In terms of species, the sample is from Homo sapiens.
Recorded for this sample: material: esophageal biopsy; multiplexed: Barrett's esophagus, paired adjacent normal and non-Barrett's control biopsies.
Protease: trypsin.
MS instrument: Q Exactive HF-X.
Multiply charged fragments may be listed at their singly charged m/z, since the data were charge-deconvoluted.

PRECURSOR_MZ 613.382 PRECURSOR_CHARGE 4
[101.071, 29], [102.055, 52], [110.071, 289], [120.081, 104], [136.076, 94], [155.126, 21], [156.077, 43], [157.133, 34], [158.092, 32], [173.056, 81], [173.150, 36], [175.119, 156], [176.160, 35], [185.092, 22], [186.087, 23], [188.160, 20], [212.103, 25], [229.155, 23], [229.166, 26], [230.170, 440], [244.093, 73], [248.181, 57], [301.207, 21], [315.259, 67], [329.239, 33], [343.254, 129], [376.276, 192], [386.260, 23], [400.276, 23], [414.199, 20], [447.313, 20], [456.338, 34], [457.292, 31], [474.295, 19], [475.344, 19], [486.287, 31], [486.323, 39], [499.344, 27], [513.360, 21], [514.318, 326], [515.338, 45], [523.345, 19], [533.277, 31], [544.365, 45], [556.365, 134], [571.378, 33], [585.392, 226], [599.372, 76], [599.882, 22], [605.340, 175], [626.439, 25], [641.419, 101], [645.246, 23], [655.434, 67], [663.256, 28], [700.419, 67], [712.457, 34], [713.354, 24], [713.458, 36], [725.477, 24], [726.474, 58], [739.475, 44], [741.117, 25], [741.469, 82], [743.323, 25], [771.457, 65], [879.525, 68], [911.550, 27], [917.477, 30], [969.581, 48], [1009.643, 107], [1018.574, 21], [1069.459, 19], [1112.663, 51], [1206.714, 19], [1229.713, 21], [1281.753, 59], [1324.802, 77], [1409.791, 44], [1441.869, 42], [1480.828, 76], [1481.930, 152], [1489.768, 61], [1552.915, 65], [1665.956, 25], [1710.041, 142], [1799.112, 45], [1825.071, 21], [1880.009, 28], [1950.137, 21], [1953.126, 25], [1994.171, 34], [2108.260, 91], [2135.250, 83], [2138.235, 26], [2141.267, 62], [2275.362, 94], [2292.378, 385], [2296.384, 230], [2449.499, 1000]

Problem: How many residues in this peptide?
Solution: Number of residues: 13.

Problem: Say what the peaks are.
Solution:
376.276 y1 +K(tmt)
1009.643 y4 +K(tmt)FE
1481.930 y6 +K(tmt)D
1710.041 y8 +LN(deam)
1825.071 y9 +D
2108.260 y12 +IGI
343.254 b1 +(tmt)-I
456.338 b2 +I
513.360 b3 +G
626.439 b4 +I
741.469 b5 +D
969.581 b7 +LN(deam)
1441.869 b9 +K(tmt)D
1799.112 b10 +K(tmt)
315.259 a1
102.055 imm E
120.081 imm F
230.170 whole tag

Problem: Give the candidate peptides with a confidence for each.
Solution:
1. (tmt)-IIGIDLN(deam)K(tmt)DK(tmt)FEK(tmt): 98%